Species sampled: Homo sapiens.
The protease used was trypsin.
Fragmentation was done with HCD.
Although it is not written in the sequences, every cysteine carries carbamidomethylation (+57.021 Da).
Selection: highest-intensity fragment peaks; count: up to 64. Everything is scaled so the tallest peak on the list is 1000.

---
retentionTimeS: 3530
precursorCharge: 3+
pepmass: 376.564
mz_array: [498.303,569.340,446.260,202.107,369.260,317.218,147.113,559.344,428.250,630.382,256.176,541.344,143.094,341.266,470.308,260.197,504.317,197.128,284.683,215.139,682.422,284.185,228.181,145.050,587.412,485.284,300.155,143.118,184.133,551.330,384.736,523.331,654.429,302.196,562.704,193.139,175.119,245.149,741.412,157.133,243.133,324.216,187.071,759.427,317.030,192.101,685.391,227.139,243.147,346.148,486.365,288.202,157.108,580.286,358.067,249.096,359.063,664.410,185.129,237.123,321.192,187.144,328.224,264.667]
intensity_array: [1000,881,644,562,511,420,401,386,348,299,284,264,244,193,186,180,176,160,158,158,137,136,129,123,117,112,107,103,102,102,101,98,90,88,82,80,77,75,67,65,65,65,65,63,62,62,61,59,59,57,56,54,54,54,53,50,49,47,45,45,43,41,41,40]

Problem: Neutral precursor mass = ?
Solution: Subtract 1.00728 from the m/z and multiply the result by 3: 1126.670 Da.

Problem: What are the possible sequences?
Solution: RVLQ(+0.98)ALEGLK, probability 0.99

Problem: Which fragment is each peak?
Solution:
| m/z | ion |
|---|---|
| 147.113 | y1 |
| 260.197 | y2 |
| 317.218 | y3 |
| 446.260 | y4 |
| 559.344 | y5 |
| 630.382 | y6 |
| 759.427 | y7 |
| 256.176 | b2 |
| 369.260 | b3 |
| 498.303 | b4 |
| 569.340 | b5 |
| 682.422 | b6 |
| 428.250 | y4-H2O |
| 741.412 | y7-H2O |
| 551.330 | b5-H2O |
| 664.410 | b6-H2O |
| 228.181 | a2 |
| 341.266 | a3 |
| 470.308 | a4 |
| 541.344 | a5 |
| 654.429 | a6 |
| 157.133 | int AL-CO |
| 185.129 | int AL |
| 187.071 | int EG |
| 215.139 | int LQ(+0.98)-CO |
| 243.133 | int LQ(+0.98) |
| 300.155 | int LEG |

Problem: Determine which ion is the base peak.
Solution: At m/z 498.303 the ion is b4, which denotes the first 4 residues (RVLQ), charge 1+.